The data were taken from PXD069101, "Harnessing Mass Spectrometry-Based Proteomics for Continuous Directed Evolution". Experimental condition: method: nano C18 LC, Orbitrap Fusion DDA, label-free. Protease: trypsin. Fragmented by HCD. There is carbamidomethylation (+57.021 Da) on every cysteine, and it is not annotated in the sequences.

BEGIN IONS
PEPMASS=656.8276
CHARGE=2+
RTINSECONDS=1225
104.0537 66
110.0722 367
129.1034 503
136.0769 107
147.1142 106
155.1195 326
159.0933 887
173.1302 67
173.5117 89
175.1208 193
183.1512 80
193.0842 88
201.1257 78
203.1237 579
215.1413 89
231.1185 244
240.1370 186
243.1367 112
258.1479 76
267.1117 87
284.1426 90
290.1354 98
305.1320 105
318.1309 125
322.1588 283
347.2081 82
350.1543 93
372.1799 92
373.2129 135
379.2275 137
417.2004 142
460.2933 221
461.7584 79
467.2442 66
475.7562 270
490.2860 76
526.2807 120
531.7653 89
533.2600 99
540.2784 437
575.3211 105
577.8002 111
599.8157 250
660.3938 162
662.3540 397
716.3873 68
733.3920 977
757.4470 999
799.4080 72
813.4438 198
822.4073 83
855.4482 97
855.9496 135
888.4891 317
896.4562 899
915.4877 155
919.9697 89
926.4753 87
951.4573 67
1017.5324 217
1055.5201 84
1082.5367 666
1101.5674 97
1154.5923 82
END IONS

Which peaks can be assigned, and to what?
* 733.3920 = y7
* 896.4562 = y8
* 159.0933 = imm(W)
* 1082.5367 = y9
* 203.1237 = a2
* 662.3540 = y6
* 322.1588 = int. WY-28
* 231.1185 = b2
* 460.2933 = y4
* 175.1208 = y1
* 417.2004 = b3
* 318.1309 = int. MW
* 136.0769 = imm(Y)
* 575.3211 = y5
* 533.2600 = y9-17^2
* 290.1354 = int. MW-28
* 350.1543 = int. WY
* 347.2081 = y3
* 104.0537 = imm(M)

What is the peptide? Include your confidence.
{"VMWYASDLATR": 0.99}